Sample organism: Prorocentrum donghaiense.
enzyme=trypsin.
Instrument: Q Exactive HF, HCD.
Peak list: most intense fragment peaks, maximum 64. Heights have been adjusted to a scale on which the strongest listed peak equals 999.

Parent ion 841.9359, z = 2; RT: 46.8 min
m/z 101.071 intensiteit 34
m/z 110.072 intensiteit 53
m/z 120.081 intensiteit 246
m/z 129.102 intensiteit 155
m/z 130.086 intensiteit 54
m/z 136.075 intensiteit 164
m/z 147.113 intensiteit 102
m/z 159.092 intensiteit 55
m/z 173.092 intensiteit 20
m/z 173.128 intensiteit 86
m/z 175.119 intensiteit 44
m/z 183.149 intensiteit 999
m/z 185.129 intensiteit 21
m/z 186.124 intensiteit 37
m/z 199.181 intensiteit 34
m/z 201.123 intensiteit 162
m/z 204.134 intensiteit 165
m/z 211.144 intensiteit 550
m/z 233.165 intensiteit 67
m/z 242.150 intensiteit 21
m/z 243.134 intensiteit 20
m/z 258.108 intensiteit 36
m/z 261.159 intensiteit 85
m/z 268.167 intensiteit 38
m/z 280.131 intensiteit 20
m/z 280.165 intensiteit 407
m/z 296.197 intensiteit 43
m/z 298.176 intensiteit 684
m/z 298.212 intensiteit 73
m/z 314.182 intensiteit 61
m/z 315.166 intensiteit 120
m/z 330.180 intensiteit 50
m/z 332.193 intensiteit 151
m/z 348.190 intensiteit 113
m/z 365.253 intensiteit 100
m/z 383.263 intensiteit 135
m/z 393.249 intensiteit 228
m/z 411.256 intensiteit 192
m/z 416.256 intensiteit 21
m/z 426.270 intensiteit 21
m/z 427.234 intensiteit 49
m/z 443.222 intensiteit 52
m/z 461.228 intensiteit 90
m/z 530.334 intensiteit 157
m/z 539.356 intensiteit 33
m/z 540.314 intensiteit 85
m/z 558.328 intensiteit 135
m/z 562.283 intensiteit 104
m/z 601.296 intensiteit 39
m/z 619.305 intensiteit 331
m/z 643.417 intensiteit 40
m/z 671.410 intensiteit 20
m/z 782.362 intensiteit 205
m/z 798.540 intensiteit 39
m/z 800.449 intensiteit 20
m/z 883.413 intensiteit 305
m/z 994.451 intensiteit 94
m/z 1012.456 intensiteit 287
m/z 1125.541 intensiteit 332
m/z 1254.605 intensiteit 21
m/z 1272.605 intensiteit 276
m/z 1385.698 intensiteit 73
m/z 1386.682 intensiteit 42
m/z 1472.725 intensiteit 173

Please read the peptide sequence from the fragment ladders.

The precursor at m/z 841.9359, charge 2+, has a neutral mass of 1681.857 Da.

Take water plus a proton (19.018) as the start and read the y series from the C-terminus:
y1 147.113: +128.095 = K
y2 204.134: +57.021 = G
y3 332.193: +128.059 = Q
y5 562.283: +230.090 = a gap consistent with E + T, or M + V
y6 619.305: +57.022 = G
y7 782.362: +163.057 = Y
y8 883.413: +101.051 = T
y9 1012.456: +129.043 = E
y10 1125.541: +113.085 = L/I
y11 1272.605: +147.064 = F
y12 1385.698: +113.093 = L/I
y13 1472.725: +87.027 = S
The whole peptide (MH+) lies 210.14 above the last y ion, matching a gap consistent with L/I + P

b series, N-terminal end first, starting from the mass of a proton (1.007):
b2 211.144: +210.137 = a gap consistent with L/I + P
b3 298.176: +87.032 = S
b4 411.256: +113.080 = L/I
b5 558.328: +147.072 = F
b6 671.410: +113.082 = L/I
b7 800.449: +129.039 = E

Combined: {210.137}SLFLETYG{230.090}QGK. These steps give only the mass of each gap. Each L may be isoleucine.

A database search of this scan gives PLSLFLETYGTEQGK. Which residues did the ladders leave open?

210.137: PL, 210.137 by calculation
230.090: TE, 230.090 by calculation
The whole peptide comes to 1681.856 Da, against 1681.857 measured.

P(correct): 99%
Interpreted peaks:
101.071,imm Q
120.081,imm F
129.102,y1-H2O
130.086,y1-NH3
136.075,imm Y
147.113,y1
173.128,internal LS-CO
183.149,a2
186.124,y2-H2O
201.123,internal LS
204.134,y2
211.144,b2
233.165,internal LF-CO
243.134,internal LE
258.108,internal EQ
261.159,internal LF
280.165,b3-H2O
298.176,b3
314.182,y3-H2O
315.166,y3-NH3
330.180,internal SLF-H2O
332.193,y3
348.190,internal SLF
383.263,a4
393.249,b4-H2O
411.256,b4
443.222,y4-H2O
530.334,a5
540.314,b5-H2O
558.328,b5
562.283,y5
601.296,y6-H2O
619.305,y6
643.417,a6
671.410,b6
782.362,y7
800.449,b7
883.413,y8
994.451,y9-H2O
1012.456,y9
1125.541,y10
1254.605,y11-H2O
1272.605,y11
1385.698,y12
1472.725,y13